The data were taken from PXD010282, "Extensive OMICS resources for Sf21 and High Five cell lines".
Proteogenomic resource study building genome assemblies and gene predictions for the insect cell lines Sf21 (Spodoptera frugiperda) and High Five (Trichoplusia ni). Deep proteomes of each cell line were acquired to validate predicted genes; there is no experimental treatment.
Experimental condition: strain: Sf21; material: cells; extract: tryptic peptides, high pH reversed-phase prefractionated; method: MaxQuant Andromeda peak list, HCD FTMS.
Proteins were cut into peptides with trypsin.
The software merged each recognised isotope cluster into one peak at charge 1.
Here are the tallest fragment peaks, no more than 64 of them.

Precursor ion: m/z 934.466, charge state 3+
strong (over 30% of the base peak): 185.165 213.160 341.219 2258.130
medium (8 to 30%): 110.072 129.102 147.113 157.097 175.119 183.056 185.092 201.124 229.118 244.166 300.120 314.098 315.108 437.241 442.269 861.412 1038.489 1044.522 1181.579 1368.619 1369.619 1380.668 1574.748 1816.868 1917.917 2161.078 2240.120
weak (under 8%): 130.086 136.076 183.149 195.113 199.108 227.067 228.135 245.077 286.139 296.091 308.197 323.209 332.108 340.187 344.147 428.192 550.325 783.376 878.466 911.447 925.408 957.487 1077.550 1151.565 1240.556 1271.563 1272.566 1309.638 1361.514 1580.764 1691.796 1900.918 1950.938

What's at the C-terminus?
Lysine, K.

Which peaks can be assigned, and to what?
  147.11 y1
  244.17 y2
  341.22 y3
  442.27 y4
  957.49 y9
  1044.52 y10
  1181.58 y11
  1309.64 y12
  1380.67 y13
  1580.76 y15
  911.45 y17^2
  1950.94 y18
  2161.08 y20
  2258.13 y21
  213.16 b2
  129.10 y1-H2O
  130.09 y1-NH3
  323.21 y3-H2O
  1691.80 y16-NH3
  2240.12 y21-H2O
  185.17 a2
  157.10 int SP-CO
  185.09 int SP
  195.11 int PP
  199.11 int TP
  201.12 int VE-CO
  227.07 int ED-H2O
  229.12 int VE
  245.08 int ED
  300.12 int DSP
  308.20 int PPI
  314.10 int EDS-H2O
  332.11 int EDS
  340.19 int PIE
  344.15 int VED
  437.24 int PPIE
  550.33 int PPIEL
  110.07 imm H

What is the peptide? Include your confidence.
IVEDSPPIELQAEAQHSSGEIETPPK (secure)